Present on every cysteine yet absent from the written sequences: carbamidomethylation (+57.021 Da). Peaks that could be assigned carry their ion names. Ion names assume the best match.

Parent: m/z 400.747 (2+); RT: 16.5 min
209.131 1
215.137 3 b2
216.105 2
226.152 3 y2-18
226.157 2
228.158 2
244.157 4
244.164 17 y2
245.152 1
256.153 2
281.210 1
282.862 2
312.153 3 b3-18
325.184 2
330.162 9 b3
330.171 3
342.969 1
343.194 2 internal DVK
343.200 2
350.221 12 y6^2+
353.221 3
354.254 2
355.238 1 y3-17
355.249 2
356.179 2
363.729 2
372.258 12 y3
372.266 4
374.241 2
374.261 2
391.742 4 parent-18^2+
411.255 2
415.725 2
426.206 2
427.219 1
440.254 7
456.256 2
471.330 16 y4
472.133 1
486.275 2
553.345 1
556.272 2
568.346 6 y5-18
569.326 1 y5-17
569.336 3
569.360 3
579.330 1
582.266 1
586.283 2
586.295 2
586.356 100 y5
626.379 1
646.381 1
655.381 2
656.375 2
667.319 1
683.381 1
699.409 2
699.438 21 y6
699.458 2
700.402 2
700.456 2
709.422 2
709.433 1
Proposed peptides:
- TLDVKPK - 0.99
Modified residues: none; Elemental formula: C36H65N9O11; Calculated monoisotopic mass: 799.4804 Da; Explained intensity: 68%; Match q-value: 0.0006; Protein's organism: Candidatus Lokiarchaeum; Observed mass: 799.479 Da

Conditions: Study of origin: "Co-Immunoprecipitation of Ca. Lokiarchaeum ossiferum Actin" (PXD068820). In terms of species, the sample is from Candidatus Lokiarchaeum ossiferum. Conditions of this sample: material: formaldehyde-crosslinked cell lysate; treatment: IgG beads (control); extract: immunoprecipitation, on-bead digest. Cleavage enzyme: trypsin. Mass spectrometer used: timsTOF HT.